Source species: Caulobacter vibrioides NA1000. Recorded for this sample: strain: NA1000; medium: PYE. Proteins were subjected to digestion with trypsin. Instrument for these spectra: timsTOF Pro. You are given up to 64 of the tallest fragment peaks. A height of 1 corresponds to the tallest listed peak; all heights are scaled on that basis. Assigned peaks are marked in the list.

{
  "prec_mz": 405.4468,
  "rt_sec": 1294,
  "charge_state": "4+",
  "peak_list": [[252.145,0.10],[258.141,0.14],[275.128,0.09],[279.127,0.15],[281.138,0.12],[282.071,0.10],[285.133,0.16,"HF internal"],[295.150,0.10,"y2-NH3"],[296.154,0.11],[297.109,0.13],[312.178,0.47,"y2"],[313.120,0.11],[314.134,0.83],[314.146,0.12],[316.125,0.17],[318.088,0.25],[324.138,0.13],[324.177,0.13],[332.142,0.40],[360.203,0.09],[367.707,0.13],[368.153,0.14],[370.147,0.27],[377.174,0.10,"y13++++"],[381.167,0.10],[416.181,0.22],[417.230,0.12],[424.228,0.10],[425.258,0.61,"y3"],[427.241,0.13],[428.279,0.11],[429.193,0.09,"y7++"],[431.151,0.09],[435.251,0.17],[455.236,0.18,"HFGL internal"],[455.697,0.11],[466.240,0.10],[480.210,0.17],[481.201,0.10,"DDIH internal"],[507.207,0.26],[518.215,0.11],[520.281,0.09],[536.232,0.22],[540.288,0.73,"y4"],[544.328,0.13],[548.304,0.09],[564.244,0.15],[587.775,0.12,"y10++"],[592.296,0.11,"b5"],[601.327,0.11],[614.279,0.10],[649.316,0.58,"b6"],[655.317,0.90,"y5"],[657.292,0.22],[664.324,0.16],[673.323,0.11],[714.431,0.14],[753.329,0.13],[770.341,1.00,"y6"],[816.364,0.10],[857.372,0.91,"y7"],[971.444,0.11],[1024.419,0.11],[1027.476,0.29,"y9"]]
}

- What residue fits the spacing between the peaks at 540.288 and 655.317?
  A difference of 115.029 is observed; it matches aspartate (D), residue mass 115.027.

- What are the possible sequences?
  {"IGHHFGLSDDDIHR": "99%"}